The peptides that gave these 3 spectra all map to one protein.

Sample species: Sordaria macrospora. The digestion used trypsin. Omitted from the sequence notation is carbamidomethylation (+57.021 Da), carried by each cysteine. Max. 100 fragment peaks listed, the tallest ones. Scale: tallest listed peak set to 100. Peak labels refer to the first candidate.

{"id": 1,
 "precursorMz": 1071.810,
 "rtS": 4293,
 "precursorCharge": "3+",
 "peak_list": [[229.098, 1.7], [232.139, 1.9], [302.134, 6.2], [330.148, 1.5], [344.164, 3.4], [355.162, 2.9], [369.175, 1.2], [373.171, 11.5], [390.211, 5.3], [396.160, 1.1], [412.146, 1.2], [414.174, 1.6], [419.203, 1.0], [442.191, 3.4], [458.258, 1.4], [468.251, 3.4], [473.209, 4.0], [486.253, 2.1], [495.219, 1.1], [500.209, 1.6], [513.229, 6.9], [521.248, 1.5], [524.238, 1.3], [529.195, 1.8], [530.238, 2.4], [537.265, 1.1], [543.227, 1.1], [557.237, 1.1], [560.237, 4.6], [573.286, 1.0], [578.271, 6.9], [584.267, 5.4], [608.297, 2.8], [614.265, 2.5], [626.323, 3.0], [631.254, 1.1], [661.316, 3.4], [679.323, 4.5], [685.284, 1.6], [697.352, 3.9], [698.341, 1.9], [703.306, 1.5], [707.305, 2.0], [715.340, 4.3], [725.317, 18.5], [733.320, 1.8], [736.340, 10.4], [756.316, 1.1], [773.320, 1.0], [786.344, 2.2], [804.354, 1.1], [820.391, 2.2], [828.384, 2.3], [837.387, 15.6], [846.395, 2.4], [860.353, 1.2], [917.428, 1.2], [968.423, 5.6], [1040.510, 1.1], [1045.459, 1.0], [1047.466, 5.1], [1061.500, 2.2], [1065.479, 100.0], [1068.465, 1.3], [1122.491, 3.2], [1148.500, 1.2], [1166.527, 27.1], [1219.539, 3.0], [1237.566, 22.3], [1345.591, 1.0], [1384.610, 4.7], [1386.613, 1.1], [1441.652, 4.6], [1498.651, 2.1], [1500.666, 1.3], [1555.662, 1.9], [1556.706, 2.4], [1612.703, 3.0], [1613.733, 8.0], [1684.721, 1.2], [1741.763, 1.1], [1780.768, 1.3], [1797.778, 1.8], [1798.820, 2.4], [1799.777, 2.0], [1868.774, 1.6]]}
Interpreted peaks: y11+ 1065.479 | y12+ 1166.527 | y13+ 1237.566 | y9+ 837.387 | b4+ 373.171 | y8+ 736.340 | y6+ 578.271 | b3+ 302.134 | y10+ 968.423 | y4+ 390.211 | y11-H2O+ 1047.466 | y14+ 1384.610 | y15+ 1441.652 | y7+ 679.323 | b8-H2O+ 697.352 | b5-H2O+ 468.251 | y7-H2O+ 661.316 | y18+ 1612.703 | b7-H2O+ 626.323 | y13-H2O+ 1219.539 | b4-H2O+ 355.162 | b9+ 846.395 | b9-H2O+ 828.384 | b5+ 486.253 | y16+ 1498.651 | y2+ 232.139 | y21+ 1797.778 | internal-PM 229.098 | y5+ 521.248 | internal-TPM 330.148 | a5+ 458.258 | y11-H2O++ 524.238 | y21-NH3+ 1780.768 | b10+ 917.428 | y12-H2O+ 1148.500 | y9++ 419.203 | b6+ 573.286 | b14+ 1345.591
Rank 1: SVDAISAAMAQDNAAGGAGGGGFATPMTGTGMGTGR 90%

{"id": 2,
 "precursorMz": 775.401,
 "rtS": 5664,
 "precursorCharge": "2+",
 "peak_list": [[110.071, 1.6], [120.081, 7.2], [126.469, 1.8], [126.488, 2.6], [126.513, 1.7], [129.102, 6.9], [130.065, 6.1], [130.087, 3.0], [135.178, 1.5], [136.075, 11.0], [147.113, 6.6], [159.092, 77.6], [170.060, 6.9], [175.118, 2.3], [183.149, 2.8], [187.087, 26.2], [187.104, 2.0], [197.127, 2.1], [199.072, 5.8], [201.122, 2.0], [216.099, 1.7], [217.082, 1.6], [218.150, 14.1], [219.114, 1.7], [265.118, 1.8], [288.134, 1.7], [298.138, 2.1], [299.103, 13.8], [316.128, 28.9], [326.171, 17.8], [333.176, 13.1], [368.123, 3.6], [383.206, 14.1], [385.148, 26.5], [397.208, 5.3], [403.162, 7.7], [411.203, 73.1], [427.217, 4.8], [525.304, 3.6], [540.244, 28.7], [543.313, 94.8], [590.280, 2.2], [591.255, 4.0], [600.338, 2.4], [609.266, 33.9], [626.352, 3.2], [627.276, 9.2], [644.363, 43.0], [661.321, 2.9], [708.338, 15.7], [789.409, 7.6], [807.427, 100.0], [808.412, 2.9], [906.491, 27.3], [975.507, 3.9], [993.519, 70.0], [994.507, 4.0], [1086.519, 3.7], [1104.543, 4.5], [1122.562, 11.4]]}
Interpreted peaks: y7+ 807.427 | y5+ 543.313 | immonium W 159.092 | b3-NH3+ 411.203 | y9+ 993.519 | y6+ 644.363 | internal-WE 316.128 | b4-NH3+ 540.244 | y8+ 906.491 | internal-WES-H2O 385.148 | internal-PLD 326.171 | y2+ 218.150 | y3+ 333.176 | y10+ 1122.562 | immonium Y 136.075 | b5-NH3+ 627.276 | internal-WES 403.162 | y7-H2O+ 789.409 | y1-H2O+ 129.102 | y1+ 147.113 | internal-ES-H2O 199.072 | internal-PLDA 397.208 | internal-TPLD 427.217 | b9+ 1104.543 | y9-H2O+ 975.507 | b9-H2O+ 1086.519 | y5-H2O+ 525.304 | y6-H2O+ 626.352 | y1-NH3+ 130.087 | y2-NH3+ 201.122 | internal-YT 265.118 | internal-WE-CO 288.134 | internal-ES 217.082
Rank 1: QLWESVYTPLDAK 99%

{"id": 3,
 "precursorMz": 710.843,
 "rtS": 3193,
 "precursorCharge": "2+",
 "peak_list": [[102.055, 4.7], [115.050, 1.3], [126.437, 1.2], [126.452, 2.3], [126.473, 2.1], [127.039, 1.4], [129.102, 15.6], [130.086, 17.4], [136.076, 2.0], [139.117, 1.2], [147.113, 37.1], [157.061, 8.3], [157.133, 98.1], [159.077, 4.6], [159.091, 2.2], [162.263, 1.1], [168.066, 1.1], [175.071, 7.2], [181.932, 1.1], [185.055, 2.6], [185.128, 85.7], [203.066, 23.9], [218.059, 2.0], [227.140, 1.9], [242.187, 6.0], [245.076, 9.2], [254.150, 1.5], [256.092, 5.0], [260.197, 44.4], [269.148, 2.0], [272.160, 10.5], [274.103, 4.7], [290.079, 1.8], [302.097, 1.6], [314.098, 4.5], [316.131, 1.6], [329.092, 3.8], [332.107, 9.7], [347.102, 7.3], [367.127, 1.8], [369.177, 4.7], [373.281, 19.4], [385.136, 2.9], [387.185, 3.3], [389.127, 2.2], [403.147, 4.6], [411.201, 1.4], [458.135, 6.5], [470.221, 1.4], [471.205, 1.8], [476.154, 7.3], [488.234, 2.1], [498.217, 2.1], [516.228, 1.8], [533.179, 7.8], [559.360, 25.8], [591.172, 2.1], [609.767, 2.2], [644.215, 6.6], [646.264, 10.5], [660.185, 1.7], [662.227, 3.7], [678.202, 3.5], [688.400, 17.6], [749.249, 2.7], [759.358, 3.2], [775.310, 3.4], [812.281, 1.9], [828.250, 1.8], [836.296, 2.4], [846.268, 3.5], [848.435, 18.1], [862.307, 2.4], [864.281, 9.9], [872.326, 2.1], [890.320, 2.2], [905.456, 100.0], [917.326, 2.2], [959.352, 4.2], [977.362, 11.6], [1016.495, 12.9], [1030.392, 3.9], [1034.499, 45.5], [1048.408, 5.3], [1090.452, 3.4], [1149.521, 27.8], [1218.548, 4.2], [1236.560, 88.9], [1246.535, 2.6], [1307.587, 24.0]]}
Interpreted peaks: y7+ 905.456 | a2+ 157.133 | y10+ 1236.560 | b2+ 185.128 | y8+ 1034.499 | y2+ 260.197 | y1+ 147.113 | y9+ 1149.521 | y4+ 559.360 | y11+ 1307.587 | internal-SD 203.066 | y3+ 373.281 | y6+ 848.435 | y5+ 688.400 | y1-NH3+ 130.086 | y1-H2O+ 129.102 | y8-H2O+ 1016.495 | b3+ 272.160 | internal-SDE 332.107 | internal-DE 245.076 | internal-GCEW 533.179 | internal-EGC 347.102 | internal-SD-CO 175.071 | y2-H2O+ 242.187 | b9+ 1048.408 | internal-ASD-H2O 256.092 | internal-ASD 274.103 | immonium E 102.055 | b4-H2O+ 369.177 | internal-AS 159.077 | internal-ASDE 403.147 | internal-SDE-H2O 314.098 | y10-H2O+ 1218.548 | b9-H2O+ 1030.392 | internal-EGC-H2O 329.092 | b4+ 387.185 | internal-SD-H2O 185.055 | immonium W 159.091 | internal-SDEG 389.127 | a5+ 488.234 | b5-H2O+ 498.217 | internal-GC 218.059 | b5+ 516.228 | internal-CE 290.079 | internal-DEG 302.097 | internal-EW 316.131 | b3-H2O+ 254.150
Rank 1: LASDEGCEWILK 99%

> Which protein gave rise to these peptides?
Dol-P-Man:Man(5)GlcNAc(2)-PP-Dol alpha-1,3-mannosyltransferase (SMACR_03603, A0A8S9A2E4).

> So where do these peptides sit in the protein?
QLWESVYTPLDAK (152-164), LASDEGCEWILK (241-252), SVDAISAAMAQDNAAGGAGGGGFATPMTGTGMGTGR (253-288).

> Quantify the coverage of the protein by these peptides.
Of 294 residues, they cover 61 (21%).